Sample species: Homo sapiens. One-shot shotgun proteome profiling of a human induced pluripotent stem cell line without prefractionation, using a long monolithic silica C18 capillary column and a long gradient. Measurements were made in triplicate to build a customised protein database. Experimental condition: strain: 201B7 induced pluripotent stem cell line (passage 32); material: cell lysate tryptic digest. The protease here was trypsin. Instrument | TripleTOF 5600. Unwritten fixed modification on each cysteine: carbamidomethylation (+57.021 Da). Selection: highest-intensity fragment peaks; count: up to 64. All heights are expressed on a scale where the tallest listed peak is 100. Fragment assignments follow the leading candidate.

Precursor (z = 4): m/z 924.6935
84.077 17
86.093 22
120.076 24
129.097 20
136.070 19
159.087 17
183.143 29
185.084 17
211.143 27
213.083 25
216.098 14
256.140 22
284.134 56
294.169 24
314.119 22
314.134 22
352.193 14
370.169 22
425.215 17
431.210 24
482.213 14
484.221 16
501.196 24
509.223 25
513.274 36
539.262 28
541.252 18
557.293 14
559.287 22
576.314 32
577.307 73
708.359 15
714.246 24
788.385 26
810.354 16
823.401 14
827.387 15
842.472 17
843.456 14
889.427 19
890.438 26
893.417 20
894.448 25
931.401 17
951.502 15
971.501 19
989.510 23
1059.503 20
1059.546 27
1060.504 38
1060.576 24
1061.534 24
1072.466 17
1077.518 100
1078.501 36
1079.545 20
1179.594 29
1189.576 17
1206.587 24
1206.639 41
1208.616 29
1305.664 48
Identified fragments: 577.31 (y4); 708.36 (y5); 893.42 (y7); 1077.52 (y9); 539.26 (y9^2+); 576.31 (b5); 788.39 (b7); 889.43 (b8); 1059.55 (b10); 1206.64 (b11); 1305.66 (b12); 1059.50 (y9-H2O); 1060.50 (y9-NH3); 559.29 (b5-NH3); 971.50 (b9-NH3); 1189.58 (b11-NH3); 314.13 (int. PDT); 370.17 (int. PSAN); 431.21 (int. PWF)
ID: KIGYNPDTVAFVPISGWNGDNMLEPSANMPWFK
Confidence: 90%
Modifications: none; Elemental formula: C170H247N41O48S2; Monoisotopic mass: 3694.7589 Da; Mass error: -3.8 ppm; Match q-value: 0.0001